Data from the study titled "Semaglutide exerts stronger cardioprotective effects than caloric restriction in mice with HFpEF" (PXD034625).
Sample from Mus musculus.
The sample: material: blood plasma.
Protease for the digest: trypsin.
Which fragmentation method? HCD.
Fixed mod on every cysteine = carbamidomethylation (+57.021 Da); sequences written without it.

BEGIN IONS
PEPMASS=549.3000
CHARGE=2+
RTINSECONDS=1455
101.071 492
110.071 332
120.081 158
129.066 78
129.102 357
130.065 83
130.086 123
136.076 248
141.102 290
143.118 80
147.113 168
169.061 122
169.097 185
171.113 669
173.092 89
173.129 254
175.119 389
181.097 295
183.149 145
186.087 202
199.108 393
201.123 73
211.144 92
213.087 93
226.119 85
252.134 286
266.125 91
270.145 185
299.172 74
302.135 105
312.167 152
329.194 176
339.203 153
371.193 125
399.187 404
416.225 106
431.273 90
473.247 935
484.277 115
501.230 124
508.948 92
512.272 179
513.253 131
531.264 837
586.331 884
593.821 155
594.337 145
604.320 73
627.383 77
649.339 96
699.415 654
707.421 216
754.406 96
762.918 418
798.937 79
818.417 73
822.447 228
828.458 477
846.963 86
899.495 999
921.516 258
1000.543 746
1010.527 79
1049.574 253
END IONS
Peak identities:
  171.113 a(2)
  173.092 internal TA
  175.119 y(1)
  181.097 b(2)-H2O
  199.108 b(2)
  252.134 b(3)-H2O
  270.145 b(3)
  302.135 internal TAE
  312.167 y(3)-NH3
  329.194 y(3)
  371.193 a(4)
  399.187 b(4)
  416.225 y(4)
  473.247 y(5)
  484.277 a(5)
  512.272 b(5)
  586.331 y(6)
  699.415 y(7)
  828.458 y(8)
  899.495 y(9)
  1000.543 y(10)
Top candidate: PTAELLGSPGR 99%
PTMs: none
Monoisotopic mass: 1096.5877 Da
Mass error: -2.0 ppm
Explained intensity: 52%
Backbone bonds with an ion: 9 of 10
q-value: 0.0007
Protein match: Glutathione peroxidase 3 (Gpx3, P46412)
Organism: Mus musculus
Measured neutral mass: 1096.585 Da
Termini: one end was not made by the enzyme